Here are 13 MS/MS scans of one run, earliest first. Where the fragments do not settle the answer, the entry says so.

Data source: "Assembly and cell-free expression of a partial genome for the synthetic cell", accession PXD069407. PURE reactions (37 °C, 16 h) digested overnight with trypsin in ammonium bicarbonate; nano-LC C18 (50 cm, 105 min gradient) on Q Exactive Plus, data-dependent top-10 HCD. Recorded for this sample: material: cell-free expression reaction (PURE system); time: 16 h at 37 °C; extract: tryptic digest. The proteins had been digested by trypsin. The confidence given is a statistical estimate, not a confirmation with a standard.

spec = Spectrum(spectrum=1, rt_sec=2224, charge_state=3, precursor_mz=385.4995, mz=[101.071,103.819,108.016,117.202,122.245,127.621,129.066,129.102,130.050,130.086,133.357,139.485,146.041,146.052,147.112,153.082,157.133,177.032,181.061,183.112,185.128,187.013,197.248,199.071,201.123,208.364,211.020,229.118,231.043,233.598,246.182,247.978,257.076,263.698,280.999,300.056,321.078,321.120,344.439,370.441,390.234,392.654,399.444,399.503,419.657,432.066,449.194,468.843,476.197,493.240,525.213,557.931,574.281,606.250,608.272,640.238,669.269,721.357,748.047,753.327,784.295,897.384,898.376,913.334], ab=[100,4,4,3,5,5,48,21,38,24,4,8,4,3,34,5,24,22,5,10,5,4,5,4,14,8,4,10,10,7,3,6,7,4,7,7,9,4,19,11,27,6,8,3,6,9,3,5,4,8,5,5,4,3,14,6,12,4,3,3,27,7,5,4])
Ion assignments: 101.071 a2 | 129.066 b2 | 129.102 y1-H2O | 130.086 y1-NH3 | 147.112 y1 | 246.182 y2 | 390.234 y4 | 913.334 y6
Candidates:
#1 GALDC(gsh)SGVK: 0.45
#2 anything else: 0.55

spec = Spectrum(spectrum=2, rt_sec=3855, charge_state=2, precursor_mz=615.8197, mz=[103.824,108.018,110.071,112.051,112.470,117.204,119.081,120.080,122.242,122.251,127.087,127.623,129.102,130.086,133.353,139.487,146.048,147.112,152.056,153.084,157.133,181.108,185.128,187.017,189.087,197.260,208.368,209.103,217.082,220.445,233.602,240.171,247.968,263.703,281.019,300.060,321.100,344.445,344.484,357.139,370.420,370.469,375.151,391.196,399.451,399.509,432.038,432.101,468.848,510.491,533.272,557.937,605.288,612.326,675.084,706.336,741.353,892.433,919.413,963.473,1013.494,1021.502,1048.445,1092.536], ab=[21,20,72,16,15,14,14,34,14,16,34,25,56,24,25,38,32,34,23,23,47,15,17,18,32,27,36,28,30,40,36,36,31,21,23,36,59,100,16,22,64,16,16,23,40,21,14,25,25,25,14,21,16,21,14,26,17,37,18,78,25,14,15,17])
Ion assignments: 127.087 a1 | 240.171 a2 | 605.288 y5 | 706.336 y6 | 892.433 y8 | 963.473 y9
Candidates:
#1 (+26)-QLASVTVEDSR: 0.30
#2 anything else: 0.70

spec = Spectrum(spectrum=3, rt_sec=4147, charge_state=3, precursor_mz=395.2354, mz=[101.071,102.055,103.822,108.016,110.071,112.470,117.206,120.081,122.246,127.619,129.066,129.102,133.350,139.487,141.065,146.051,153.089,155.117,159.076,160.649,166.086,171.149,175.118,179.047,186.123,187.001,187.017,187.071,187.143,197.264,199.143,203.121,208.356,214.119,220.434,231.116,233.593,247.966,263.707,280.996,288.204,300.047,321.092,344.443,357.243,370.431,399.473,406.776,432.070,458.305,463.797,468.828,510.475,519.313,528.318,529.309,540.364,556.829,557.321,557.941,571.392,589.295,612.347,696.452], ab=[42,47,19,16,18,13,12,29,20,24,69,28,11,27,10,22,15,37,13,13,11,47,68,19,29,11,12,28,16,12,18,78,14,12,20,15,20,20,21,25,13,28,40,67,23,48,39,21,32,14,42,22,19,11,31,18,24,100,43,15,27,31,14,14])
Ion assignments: 101.071 a1 | 102.055 imm(E) | 175.118 y1 | 458.305 y4 | 463.797 y8++ | 519.313 y9-H2O++ | 528.318 y9++
Candidates:
#1 QERLQALLGR: 0.40
#2 anything else: 0.60

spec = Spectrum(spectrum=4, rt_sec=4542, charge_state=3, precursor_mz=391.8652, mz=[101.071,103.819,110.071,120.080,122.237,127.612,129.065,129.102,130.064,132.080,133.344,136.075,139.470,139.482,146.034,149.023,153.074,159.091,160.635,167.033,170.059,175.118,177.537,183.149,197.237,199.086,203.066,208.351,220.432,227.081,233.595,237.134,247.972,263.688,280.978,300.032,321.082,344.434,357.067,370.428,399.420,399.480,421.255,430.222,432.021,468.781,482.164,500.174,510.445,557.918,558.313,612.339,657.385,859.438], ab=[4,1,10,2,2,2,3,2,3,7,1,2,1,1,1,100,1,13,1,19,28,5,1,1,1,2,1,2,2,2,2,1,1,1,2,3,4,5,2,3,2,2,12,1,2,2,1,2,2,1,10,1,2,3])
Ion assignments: 110.071 imm(H) | 120.080 imm(F) | 159.091 imm(W) | 175.118 y1 | 421.255 y3 | 430.222 y7++ | 558.313 y4 | 657.385 y5 | 859.438 y7
Candidates:
#1 WGASDVHFVR: 0.90

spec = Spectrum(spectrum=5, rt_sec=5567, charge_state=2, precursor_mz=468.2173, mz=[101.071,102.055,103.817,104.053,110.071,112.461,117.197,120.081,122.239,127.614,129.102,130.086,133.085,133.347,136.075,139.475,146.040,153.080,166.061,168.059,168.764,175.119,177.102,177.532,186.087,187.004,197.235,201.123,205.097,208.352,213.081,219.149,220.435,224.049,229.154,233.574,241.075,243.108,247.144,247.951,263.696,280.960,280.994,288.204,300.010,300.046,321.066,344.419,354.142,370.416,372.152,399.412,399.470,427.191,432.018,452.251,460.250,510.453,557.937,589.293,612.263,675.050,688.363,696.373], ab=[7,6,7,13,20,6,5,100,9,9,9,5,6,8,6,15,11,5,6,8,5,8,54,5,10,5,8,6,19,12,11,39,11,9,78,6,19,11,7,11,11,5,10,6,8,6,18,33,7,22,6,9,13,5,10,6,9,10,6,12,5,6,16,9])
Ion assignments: none
Candidates: unknown

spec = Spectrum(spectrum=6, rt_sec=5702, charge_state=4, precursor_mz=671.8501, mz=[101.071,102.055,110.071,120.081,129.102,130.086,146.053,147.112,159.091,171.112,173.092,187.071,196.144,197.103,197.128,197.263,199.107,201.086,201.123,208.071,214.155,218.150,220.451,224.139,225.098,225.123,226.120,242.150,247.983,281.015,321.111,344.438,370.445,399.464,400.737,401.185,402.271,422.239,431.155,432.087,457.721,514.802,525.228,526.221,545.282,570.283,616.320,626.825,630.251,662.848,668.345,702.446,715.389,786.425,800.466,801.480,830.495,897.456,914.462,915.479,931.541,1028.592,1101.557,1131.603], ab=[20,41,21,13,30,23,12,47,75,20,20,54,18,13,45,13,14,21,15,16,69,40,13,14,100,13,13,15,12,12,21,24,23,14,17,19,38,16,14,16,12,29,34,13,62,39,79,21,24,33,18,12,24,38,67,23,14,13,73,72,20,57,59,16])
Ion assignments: 101.071 imm(Q) | 102.055 imm(E) | 110.071 imm(H) | 129.102 y1-H2O | 130.086 y1-NH3 | 147.112 y1 | 197.103 a2 | 225.098 b2 | 226.120 internal PAG | 242.150 internal AGI | 401.185 b7++ | 457.721 b8++ | 514.802 y9++ | 570.283 b11++ | 626.825 b12++ | 668.345 b13-H2O++ | 702.446 y6 | 830.495 y7 | 931.541 y8 | 1028.592 y9 | 1131.603 y10
Candidates:
#1 SHPVDHQLPAGITAECPTQTEIVLK: 0.90

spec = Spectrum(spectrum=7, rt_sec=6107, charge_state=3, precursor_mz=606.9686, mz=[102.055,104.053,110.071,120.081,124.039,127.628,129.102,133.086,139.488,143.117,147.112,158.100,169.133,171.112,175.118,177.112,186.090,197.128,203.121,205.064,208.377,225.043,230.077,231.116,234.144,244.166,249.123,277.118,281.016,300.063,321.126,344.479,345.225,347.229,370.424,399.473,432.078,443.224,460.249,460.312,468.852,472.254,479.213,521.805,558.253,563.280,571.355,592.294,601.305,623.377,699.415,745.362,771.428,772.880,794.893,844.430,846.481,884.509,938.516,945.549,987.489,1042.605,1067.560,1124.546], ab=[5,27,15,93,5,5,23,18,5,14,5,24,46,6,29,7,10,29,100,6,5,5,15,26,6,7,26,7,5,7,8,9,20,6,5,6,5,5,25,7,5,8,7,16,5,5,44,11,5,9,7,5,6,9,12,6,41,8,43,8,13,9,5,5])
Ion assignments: none
Candidates: unknown

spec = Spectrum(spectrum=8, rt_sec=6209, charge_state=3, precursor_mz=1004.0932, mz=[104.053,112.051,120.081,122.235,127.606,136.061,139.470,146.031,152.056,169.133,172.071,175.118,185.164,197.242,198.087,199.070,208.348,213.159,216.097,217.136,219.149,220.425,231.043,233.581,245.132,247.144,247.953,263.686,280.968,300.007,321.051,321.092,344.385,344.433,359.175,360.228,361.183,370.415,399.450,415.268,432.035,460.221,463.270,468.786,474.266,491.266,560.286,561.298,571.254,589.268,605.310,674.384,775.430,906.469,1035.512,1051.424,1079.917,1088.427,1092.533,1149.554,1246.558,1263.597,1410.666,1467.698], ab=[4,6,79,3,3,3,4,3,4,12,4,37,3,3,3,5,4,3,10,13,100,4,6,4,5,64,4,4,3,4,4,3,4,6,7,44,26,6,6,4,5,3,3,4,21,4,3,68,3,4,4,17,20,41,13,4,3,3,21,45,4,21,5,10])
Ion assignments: 104.053 imm(M) | 120.081 imm(F) | 172.071 internal NG | 175.118 y1 | 185.164 internal VL-CO | 198.087 internal NT-H2O | 213.159 internal VL | 216.097 internal NT | 217.136 internal LM-CO | 219.149 a2 | 245.132 internal LM | 247.144 b2 | 359.175 internal LMN | 360.228 b3 | 361.183 y3 | 460.221 internal LMNT | 463.270 a4 | 474.266 y4 | 491.266 b4 | 561.298 y5 | 605.310 b5 | 674.384 y6 | 775.430 y7 | 906.469 y8 | 1035.512 y9 | 1051.424 y17-NH3++ | 1079.917 y18-NH3++ | 1092.533 y10 | 1149.554 y11 | 1263.597 y12 | 1410.666 y13 | 1467.698 y14
Candidates:
#1 FVLMNTEGQDC(gsh)GFNGGEMTLSLADR: 0.80
#2 anything else: 0.20

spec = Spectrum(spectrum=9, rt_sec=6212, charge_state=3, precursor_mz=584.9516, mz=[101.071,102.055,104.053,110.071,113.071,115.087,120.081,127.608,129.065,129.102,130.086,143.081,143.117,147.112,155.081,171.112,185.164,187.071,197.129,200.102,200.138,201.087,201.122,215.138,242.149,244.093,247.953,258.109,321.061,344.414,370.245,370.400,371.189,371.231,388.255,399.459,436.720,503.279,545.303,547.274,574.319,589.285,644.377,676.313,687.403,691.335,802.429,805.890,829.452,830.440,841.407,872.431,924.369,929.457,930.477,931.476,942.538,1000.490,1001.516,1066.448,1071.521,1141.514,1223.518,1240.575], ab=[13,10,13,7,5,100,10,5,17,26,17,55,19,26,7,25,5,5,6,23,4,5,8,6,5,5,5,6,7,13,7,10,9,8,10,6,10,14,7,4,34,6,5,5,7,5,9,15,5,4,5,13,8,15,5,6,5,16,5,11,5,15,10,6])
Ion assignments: none
Candidates: unidentified

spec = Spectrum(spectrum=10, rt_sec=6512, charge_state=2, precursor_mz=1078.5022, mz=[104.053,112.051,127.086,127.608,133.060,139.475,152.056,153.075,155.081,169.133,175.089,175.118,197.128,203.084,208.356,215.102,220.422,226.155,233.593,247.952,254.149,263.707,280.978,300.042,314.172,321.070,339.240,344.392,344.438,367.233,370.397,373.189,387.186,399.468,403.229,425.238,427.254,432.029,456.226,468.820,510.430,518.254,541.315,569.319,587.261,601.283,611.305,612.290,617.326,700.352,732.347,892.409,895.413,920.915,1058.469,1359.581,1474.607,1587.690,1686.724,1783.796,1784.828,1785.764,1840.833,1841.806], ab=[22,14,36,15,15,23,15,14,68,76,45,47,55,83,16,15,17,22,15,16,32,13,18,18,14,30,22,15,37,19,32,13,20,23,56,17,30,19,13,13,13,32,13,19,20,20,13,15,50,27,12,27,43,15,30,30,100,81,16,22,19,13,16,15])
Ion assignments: 104.053 imm(M) | 127.086 internal GP-CO | 155.081 internal GP | 169.133 internal PV-CO | 175.089 a2 | 175.118 y1 | 197.128 internal PV | 203.084 b2 | 215.102 internal DV | 254.149 internal GPV | 367.233 internal IGPV | 373.189 b4 | 403.229 y3 | 425.238 internal PVID | 518.254 y4 | 617.326 y5 | 732.347 y6 | 892.409 y15++ | 895.413 y7 | 920.915 y16++ | 1058.469 y8 | 1359.581 y11 | 1474.607 y12 | 1587.690 y13 | 1783.796 y15 | 1840.833 y16
Candidates:
#1 MAIGPVIDN(-nh3)GFYYDVDLDR: 0.70
#2 anything else: 0.30

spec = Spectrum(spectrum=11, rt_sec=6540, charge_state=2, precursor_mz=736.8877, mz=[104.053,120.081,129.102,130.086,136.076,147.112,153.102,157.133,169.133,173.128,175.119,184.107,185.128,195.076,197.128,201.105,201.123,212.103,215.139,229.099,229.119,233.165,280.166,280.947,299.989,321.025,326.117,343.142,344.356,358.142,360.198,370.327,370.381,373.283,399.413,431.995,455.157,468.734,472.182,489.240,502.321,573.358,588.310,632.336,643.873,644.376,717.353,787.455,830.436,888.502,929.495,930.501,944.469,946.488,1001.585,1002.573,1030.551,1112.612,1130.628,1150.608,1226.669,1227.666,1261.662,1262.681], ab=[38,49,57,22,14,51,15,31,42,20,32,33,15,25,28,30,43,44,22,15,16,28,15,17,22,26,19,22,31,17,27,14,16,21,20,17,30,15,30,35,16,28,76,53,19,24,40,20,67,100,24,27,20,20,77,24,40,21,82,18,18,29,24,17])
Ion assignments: none
Candidates: no confident match

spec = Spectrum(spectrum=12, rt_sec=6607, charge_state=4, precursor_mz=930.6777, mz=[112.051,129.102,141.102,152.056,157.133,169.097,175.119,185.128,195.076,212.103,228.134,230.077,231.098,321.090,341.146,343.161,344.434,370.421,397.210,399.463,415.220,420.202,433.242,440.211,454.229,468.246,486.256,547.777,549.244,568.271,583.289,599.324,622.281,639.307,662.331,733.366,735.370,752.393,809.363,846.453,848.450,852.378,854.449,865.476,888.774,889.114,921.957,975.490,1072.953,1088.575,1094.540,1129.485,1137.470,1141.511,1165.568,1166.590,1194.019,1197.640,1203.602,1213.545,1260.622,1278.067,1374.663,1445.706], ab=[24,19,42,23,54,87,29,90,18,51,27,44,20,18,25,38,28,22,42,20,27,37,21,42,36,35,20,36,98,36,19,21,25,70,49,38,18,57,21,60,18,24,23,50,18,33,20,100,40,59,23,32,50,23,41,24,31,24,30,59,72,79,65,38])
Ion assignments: 129.102 y1-H2O | 195.076 b2-NH3 | 212.103 b2 | 341.146 b3 | 343.161 internal LND | 440.211 b4 | 454.229 internal PEVQ | 568.271 b5 | 622.281 b6-NH3 | 639.307 b6 | 735.370 b7-NH3 | 752.393 b7 | 848.450 b8-NH3 | 852.378 y20+++ | 865.476 b8 | 1094.540 b10 | 1137.470 y17++ | 1165.568 b11 | 1194.019 y18++ | 1278.067 y20++
Candidates:
#1 NPEVQALLNDAPALGDYLDEESREHFAGLC(gsh)K: 0.30
#2 anything else: 0.70

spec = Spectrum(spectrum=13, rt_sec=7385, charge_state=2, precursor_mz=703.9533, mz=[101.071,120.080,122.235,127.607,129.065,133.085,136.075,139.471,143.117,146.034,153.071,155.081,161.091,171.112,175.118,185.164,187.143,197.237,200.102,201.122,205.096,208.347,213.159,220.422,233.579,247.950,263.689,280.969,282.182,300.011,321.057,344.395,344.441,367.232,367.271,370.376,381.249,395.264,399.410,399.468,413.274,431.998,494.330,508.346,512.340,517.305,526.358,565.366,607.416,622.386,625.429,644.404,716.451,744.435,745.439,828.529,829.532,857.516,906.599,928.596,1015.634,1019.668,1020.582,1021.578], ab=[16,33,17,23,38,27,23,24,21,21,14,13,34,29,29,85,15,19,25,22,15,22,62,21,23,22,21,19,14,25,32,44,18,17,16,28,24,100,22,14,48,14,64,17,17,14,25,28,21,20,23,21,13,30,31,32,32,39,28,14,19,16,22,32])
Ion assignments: 161.091 y2 | 185.164 a2 | 200.102 y3-H2O | 213.159 b2 | 282.182 b3-H2O | 381.249 internal LVPA | 395.264 b4-H2O | 413.274 b4 | 494.330 internal PALLV | 508.346 b5-H2O | 526.358 b5 | 565.366 internal PALLVA | 607.416 b6-H2O | 625.429 b6 | 906.599 b9
Candidates:
#1 VLSLLVPALLVAGAA: 0.99